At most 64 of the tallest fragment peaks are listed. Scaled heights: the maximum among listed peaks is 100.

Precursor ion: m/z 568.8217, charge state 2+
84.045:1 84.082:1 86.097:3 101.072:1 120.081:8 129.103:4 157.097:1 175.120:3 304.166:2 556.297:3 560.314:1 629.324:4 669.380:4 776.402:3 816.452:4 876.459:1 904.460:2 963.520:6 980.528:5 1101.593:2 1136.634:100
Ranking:
1. GVFFINRQR (90%)
Modified residues: none
Calculated mass: 1135.6251 Da
Intensity explained: 92%
Bond coverage: 3 of 8
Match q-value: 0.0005
Organism: Homo sapiens
Order not fixed by the main ion series: G1-V2, F4-Q8
Fragment assignments:
84.045 → Q-NH3 immonium
86.097 → L/I immonium
101.072 → Q immonium
120.081 → F immonium
129.103 → a2+
157.097 → b2+
175.120 → y1+
304.166 → b3+
556.297 → y4-NH3+
560.314 → p-NH3++
669.380 → y5-NH3+
816.452 → b7-H2O+
963.520 → y7-NH3+
980.528 → y7+
1136.634 → p+

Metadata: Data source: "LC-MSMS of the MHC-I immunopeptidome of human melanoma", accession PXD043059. The sample under study is from Homo sapiens. The sample: extract: MHC class I immunoprecipitated peptides. The peptides were measured without protease digestion. Spectrometer: orbitrap.